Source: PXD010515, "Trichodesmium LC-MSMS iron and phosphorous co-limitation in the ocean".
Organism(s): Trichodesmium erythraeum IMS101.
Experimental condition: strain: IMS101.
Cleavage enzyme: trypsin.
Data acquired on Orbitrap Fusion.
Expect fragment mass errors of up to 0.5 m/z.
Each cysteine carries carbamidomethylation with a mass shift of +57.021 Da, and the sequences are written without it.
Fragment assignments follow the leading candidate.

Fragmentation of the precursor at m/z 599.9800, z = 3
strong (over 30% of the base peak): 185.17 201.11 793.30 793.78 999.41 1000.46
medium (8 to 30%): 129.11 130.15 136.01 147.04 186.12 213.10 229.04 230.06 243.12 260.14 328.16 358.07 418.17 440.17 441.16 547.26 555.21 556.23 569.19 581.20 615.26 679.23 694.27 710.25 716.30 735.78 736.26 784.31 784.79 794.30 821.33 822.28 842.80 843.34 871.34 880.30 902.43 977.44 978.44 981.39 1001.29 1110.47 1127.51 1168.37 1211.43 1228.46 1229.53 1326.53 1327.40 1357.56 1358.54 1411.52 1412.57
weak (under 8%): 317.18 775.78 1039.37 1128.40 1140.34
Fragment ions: 147.04 -> y1, 260.14 -> y2, 317.18 -> y3, 418.17 -> y4, 569.19 -> y5, 716.30 -> y6, 902.43 -> y8, 999.41 -> y9, 1127.51 -> y10, 1228.46 -> y11, 1357.56 -> y12, 679.23 -> y12++, 736.26 -> y13++, 793.30 -> y14++, 843.34 -> y15++, 213.10 -> b2, 328.16 -> b3, 441.16 -> b4, 129.11 -> y1-H2O, 243.12 -> y2-NH3, 981.39 -> y9-H2O, 1110.47 -> y10-NH3, 555.21 -> y10-H2O++, 784.31 -> y14-H2O++, 185.17 -> a2, 615.26 -> b11++ or y11++, 1000.46 -> y9 iso1, 1128.40 -> y10 iso1, 1358.54 -> y12 iso1
Best hit: LVDLETQPSVFETGIK, carrying a sodium ion in place of a proton (+21.982 Da) at an undetermined site, high, 90%
Source protein: ATP synthase subunit beta (atpD, Q10Z38)